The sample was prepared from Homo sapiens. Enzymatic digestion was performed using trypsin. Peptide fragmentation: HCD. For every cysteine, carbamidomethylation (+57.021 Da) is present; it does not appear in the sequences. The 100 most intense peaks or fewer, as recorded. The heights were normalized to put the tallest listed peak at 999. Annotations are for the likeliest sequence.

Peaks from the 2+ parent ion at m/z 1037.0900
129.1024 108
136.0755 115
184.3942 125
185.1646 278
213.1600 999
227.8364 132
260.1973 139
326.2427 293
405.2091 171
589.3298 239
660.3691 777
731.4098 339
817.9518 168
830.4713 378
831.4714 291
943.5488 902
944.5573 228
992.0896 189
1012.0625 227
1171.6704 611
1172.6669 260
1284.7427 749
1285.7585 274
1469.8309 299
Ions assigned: 405.2091: y_3 +TER, 589.3298: y_5 +AL, 731.4098: y_7 +AA, 830.4713: y_8 +V, 943.5488: y_9 +I, 1171.6704: y_11 +DI, 1284.7427: y_12 +L, 1469.8309: y_14 +GQ, 213.1600: b_2 +VL, 326.2427: b_3 +I, 660.3691: b_6 +YNG, 185.1646: a_2, 136.0755: immonium Y, 831.4714: y_8 iso1, 944.5573: y_9 iso1, 1172.6669: y_11 iso1
Hits:
* VLIYNGQLDIIVAAALTER isolated at M+1	likely, 80%
* VLIYN[Deamidated]GQLDIIVAAALTER	unlikely, 10%
Species: Homo sapiens